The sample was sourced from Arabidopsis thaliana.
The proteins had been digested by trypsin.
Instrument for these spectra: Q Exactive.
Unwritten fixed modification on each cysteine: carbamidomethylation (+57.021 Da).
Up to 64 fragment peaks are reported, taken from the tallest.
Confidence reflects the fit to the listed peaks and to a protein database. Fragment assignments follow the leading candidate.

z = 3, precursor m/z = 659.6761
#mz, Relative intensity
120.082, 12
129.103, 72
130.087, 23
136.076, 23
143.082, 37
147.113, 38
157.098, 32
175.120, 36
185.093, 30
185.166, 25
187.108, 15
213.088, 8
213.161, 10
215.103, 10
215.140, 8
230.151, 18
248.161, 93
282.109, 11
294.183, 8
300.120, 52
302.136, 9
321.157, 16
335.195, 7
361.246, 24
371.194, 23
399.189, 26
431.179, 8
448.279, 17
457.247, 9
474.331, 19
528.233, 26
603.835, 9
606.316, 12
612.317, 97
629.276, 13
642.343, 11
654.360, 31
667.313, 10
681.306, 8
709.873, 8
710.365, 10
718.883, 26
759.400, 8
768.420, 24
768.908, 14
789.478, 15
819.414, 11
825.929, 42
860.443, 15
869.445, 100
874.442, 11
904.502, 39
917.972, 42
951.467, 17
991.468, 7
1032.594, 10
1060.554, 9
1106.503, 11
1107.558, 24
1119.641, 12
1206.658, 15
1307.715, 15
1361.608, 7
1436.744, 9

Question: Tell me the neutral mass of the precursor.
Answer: 1976.006 Da [(m/z − 1.00728) × 3].

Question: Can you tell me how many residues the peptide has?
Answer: 19 residues long.

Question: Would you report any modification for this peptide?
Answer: None.

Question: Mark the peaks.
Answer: 869.445 -> y16²⁺; 612.317 -> y17³⁺; 248.161 -> y2; 129.103 -> y1-H2O; 300.120 -> PSD internal; 825.929 -> y15²⁺; 917.972 -> y17²⁺; 904.502 -> y8; 147.113 -> y1; 143.082 -> b2; 157.098 -> PS-CO internal; 654.360 -> y12²⁺; 185.093 -> PS internal; 718.883 -> y13²⁺; 528.233 -> PSDVE internal; 399.189 -> PSDV internal; 185.166 -> VL-CO internal; 768.420 -> y14²⁺; 361.246 -> y3; 130.087 -> y1-NH3; 474.331 -> y4; 230.151 -> y2-H2O; 860.443 -> y16-H2O²⁺; 789.478 -> y7; 187.108 -> SV internal; 1206.658 -> y11; 1307.715 -> y12; 629.276 -> PSDVET internal; 1119.641 -> y10; 282.109 -> PSD-H2O internal; 213.161 -> VL internal; 1032.594 -> y9; 710.365 -> y13-NH3²⁺; 215.103 -> DV internal; 302.136 -> SDV internal; 1436.744 -> y13; 603.835 -> y11²⁺; 431.179 -> SDVE internal; 759.400 -> y14-H2O²⁺; 709.873 -> y13-H2O²⁺; 215.140 -> IT internal

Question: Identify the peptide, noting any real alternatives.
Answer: AAPSDVETSSKDESVLITK
Match probability: 0.99